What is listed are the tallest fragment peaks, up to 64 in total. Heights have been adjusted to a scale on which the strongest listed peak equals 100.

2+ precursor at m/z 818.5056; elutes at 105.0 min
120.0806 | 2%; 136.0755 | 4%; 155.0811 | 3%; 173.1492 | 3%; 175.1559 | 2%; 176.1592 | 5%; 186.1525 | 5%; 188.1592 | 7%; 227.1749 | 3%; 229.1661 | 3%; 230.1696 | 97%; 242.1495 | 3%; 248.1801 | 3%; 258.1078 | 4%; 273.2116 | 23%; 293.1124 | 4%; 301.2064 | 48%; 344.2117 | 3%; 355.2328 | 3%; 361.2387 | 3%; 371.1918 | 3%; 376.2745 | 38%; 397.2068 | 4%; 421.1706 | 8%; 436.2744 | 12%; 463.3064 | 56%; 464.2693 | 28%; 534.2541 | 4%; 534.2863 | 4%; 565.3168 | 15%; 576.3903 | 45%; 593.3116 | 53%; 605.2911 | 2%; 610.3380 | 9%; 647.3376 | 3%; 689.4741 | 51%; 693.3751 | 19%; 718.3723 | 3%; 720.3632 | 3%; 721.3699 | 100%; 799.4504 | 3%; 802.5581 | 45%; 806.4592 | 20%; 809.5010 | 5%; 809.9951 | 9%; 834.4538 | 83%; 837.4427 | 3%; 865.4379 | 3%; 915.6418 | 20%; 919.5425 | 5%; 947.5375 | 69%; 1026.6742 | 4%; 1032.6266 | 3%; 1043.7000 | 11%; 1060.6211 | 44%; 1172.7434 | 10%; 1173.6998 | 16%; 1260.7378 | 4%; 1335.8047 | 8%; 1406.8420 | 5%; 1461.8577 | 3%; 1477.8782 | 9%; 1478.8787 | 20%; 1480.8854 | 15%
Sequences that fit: {"[+229.1629]-AYEQIILLSK[+229.1629]": "99%"}
Formula: C71[13C]8H132N14[15N]2O20 | Matched intensity: 89% | Backbone bonds with an ion: 9 of 9 | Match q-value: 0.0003 | Protein's organism: Drosophila melanogaster
Fragment annotation:
120.0806 | 2% = unassigned; 136.0755 | 4% = imm Y; 155.0811 | 3% = unassigned; 173.1492 | 3% = unassigned; 175.1559 | 2% = unassigned; 176.1592 | 5% = unassigned; 186.1525 | 5% = unassigned; 188.1592 | 7% = unassigned; 227.1749 | 3% = int(II); 229.1661 | 3% = unassigned; 230.1696 | 97% = tag ion; 242.1495 | 3% = int(QI); 248.1801 | 3% = unassigned; 258.1078 | 4% = int(EQ); 273.2116 | 23% = a1; 293.1124 | 4% = int(YE); 301.2064 | 48% = b1; 344.2117 | 3% = unassigned; 355.2328 | 3% = int(QII); 361.2387 | 3% = unassigned; 371.1918 | 3% = int(EQI); 376.2745 | 38% = y1; 397.2068 | 4% = unassigned; 421.1706 | 8% = int(YEQ); 436.2744 | 12% = a2; 463.3064 | 56% = y2; 464.2693 | 28% = b2; 534.2541 | 4% = int(YEQI); 534.2863 | 4% = unassigned; 565.3168 | 15% = a3; 576.3903 | 45% = y3; 593.3116 | 53% = b3; 605.2911 | 2% = unassigned; 610.3380 | 9% = unassigned; 647.3376 | 3% = unassigned; 689.4741 | 51% = y4; 693.3751 | 19% = a4; 718.3723 | 3% = unassigned; 720.3632 | 3% = unassigned; 721.3699 | 100% = b4; 799.4504 | 3% = unassigned; 802.5581 | 45% = y5; 806.4592 | 20% = a5; 809.5010 | 5% = p-H2O++; 809.9951 | 9% = p-NH3++; 834.4538 | 83% = b5; 837.4427 | 3% = unassigned; 865.4379 | 3% = unassigned; 915.6418 | 20% = y6; 919.5425 | 5% = a6; 947.5375 | 69% = b6; 1026.6742 | 4% = y7-NH3; 1032.6266 | 3% = a7; 1043.7000 | 11% = y7; 1060.6211 | 44% = b7; 1172.7434 | 10% = y8; 1173.6998 | 16% = b8; 1260.7378 | 4% = b9; 1335.8047 | 8% = y9; 1406.8420 | 5% = unassigned; 1461.8577 | 3% = unassigned; 1477.8782 | 9% = unassigned; 1478.8787 | 20% = unassigned; 1480.8854 | 15% = unassigned

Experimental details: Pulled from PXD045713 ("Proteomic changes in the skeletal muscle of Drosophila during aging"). The analysed material came from Drosophila melanogaster. Sample details: run type: fraction series; strain: w1118; material: thorax (skeletal muscle), male; mixed conditions: age 1 week and 8 weeks; fraction: 3. Proteins were proteolysed with trypsin. Spectra were recorded on Orbitrap Fusion using HCD fragmentation.